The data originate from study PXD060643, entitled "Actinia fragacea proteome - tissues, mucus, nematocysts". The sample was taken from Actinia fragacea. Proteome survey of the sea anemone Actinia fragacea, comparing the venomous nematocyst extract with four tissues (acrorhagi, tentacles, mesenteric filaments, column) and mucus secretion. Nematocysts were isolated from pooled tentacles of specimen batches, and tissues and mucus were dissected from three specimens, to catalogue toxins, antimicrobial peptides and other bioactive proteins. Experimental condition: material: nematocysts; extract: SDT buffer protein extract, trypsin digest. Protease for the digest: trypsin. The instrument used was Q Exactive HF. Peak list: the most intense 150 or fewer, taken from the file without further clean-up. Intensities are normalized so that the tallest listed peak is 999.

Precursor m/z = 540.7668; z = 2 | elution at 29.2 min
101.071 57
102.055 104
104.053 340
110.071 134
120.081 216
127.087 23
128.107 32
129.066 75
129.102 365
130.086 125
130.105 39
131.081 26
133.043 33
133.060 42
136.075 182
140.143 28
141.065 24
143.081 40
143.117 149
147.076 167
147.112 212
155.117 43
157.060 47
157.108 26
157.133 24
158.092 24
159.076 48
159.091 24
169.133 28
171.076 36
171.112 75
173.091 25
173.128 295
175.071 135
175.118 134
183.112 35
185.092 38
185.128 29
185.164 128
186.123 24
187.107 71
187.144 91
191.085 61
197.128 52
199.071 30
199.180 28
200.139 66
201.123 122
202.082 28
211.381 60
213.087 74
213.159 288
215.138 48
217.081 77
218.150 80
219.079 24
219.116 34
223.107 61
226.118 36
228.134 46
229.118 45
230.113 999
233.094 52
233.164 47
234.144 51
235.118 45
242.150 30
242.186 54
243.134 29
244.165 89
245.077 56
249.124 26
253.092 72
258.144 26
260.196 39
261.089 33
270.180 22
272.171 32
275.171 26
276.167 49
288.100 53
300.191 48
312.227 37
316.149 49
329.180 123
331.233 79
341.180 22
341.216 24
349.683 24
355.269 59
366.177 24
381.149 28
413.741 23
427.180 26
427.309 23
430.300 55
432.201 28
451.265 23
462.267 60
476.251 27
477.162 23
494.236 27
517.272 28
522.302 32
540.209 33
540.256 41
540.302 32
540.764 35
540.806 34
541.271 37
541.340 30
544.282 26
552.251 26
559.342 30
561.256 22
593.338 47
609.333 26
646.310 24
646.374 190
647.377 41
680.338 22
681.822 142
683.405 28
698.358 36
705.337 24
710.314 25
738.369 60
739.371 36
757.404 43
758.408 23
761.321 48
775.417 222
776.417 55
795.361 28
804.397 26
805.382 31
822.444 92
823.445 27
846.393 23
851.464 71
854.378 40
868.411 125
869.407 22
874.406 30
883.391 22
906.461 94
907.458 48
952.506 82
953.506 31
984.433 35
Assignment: SSMESEVLAK
Probability correct: 99%
Modifications: none
Elemental formula: C44H77N11O18S
Precursor error: +2.0 ppm
Cleavages seen: 8 of 9
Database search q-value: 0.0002
Source protein: peptidylprolyl isomerase (LOC116308236, A0A6P8J4C0)
Observed mass: 1079.519 Da
Order taken from the database: none
Peak annotations: 102.06 imm(E), 104.05 imm(M), 129.10 y1-H2O+, 130.09 y1-NH3+, 130.11 y1-H2O+ 13C, 147.08 a2+, 147.11 y1+, 157.06 b2-H2O+, 175.07 b2+, 200.14 y2-H2O+, 201.12 y2-NH3+, 218.15 y2+, 288.10 b3-H2O+, 316.15 int(SEV), 331.23 y3+, 430.30 y4+, 477.16 int(MESE), 540.76 prec++, 559.34 y5+, 646.37 y6+, 647.38 y6+ 13C, 757.40 y7-H2O+, 758.41 y7-H2O+ 13C, 775.42 y7+, 776.42 y7+ 13C, 906.46 y8+, 907.46 y8+ 13C